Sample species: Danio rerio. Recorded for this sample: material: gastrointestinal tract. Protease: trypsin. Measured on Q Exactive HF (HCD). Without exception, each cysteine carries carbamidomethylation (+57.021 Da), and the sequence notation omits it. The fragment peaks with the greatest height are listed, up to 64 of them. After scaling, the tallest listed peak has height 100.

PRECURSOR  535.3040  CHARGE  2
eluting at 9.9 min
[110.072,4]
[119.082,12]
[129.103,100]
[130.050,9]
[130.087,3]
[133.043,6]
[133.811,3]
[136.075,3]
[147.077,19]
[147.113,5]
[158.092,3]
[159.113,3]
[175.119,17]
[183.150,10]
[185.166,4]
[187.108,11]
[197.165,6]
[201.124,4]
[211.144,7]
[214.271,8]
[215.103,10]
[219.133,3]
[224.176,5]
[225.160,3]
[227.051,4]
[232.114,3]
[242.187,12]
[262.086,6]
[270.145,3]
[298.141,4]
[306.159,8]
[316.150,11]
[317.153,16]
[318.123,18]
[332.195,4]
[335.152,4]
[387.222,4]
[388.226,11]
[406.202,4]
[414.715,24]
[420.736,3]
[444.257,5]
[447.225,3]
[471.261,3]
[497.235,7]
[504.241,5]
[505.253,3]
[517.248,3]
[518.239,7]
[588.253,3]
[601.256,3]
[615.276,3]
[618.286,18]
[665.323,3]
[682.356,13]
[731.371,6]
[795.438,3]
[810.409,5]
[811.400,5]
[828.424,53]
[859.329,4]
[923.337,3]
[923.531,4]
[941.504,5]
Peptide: KLPINGN[Deamidated]GKQ
Est. probability: 90%
Modifications: deamidation on N7
Elemental formula: C46H80N14O15
Theoretical neutral mass: 1068.5928 Da
Explained intensity: 35%
Backbone bonds with an ion: 9 of 9
Fragment matches:
y1 147.077
y3 332.195
y4 447.225
y5 504.241
y6 618.286
y7 731.371
y8 828.424
y8²⁺ 414.715
y9 941.504
y9²⁺ 471.261
b2 242.187
b8 795.438
b9 923.531
y1-NH3 130.050
y6-NH3 601.256
y8-NH3 811.400
y8-NH3²⁺ 406.202
b2-H2O 224.176
b2-NH3 225.160
int. PINGN[Deamidated] 497.235